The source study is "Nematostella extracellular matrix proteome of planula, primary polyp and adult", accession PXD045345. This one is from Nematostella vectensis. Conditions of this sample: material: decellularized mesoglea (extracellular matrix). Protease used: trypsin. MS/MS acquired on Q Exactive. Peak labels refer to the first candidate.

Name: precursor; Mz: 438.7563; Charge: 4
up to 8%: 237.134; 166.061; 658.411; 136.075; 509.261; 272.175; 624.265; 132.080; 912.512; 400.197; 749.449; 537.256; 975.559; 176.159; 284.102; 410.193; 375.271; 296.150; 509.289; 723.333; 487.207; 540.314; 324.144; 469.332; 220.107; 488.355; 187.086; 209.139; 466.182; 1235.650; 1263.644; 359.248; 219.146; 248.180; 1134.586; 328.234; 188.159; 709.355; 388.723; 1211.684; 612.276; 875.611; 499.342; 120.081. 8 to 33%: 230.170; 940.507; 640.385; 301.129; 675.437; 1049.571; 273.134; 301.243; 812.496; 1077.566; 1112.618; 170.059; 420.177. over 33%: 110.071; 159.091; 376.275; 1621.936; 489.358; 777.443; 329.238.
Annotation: 110.071 = H immonium, 159.091 = W immonium, 376.275 = y1, 489.358 = y2, 777.443 = b5, 329.238 = b1, 230.170 = cleaved tag, 940.507 = b6, 640.385 = b4, 301.129 = internal HY, 675.437 = y3, 1049.571 = a7, 273.134 = internal HY-CO, 301.243 = a1, 812.496 = y4, 1077.566 = b7, 1112.618 = y6, 237.134 = internal VH, 658.411 = y3-NH3, 136.075 = Y immonium, 624.265 = internal HYHW, 912.512 = a6, 400.197 = internal VHY, 749.449 = a5, 537.256 = internal VHYH, 975.559 = y5, 296.150 = internal HW-CO, 487.207 = internal YHW, 324.144 = internal HW, 209.139 = internal VH-CO, 1235.650 = a8, 1263.644 = b8, 359.248 = y1-NH3, 1211.684 = y7, 612.276 = internal PDVHY
Assignment: [TMT6plex]-VPDVHYHWIK[TMT6plex], probability 99%
Modifications: a TMT 6/10/11-plex tag on the N-terminus and a TMT 6/10/11-plex tag on K10
Calculated mass: 1750.9925 Da
Share of listed intensity explained: 81%